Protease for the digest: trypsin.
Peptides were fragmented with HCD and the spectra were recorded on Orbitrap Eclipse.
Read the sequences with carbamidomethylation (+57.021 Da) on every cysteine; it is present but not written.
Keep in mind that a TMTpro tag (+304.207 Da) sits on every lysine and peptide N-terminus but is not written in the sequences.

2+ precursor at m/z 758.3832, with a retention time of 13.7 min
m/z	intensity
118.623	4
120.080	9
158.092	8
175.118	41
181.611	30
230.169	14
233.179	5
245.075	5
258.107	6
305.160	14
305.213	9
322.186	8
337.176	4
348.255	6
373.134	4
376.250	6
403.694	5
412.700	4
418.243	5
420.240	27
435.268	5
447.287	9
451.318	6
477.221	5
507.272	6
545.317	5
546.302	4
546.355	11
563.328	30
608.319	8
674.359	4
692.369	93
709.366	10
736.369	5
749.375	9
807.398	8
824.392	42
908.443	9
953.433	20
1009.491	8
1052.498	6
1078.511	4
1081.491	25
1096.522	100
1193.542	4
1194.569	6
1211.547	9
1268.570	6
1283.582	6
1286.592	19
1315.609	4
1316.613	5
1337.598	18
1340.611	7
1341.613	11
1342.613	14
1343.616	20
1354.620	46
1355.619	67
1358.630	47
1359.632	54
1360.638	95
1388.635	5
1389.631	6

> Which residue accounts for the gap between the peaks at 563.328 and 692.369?
Between the peaks lies a gap of 129.041, matching glutamate (E), for which the residue mass is 129.043.

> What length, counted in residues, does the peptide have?
Its length is 10 residues.

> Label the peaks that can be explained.
* 175.118 = y1 +R
* 322.186 = y2 +F
* 435.268 = y3 +L
* 563.328 = y4 +Q
* 692.369 = y5 +E
* 807.398 = y6 +D
* 908.443 = y7 +T
* 1009.491 = y8 +T
* 1096.522 = y9 +S
* 420.240 = b1 +D
* 507.272 = b2 +S
* 608.319 = b3 +T
* 709.366 = b4 +T
* 824.392 = b5 +D
* 953.433 = b6 +E
* 1081.491 = b7 +Q
* 1194.569 = b8 +L
* 158.092 = y1-NH3
* 305.160 = y2-NH3
* 418.243 = y3-NH3
* 545.317 = y4-H2O
* 546.302 = y4-NH3
* 674.359 = y5-H2O
* 1078.511 = y9-H2O
* 749.375 = precursor-H2O^2+
* 245.075 = internal-DE
* 258.107 = internal-EQ
* 373.134 = internal-DEQ
* 120.080 = Imm-F
* 305.213 = cleaved tag

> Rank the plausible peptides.
DSTTDEQLFR
How sure: firm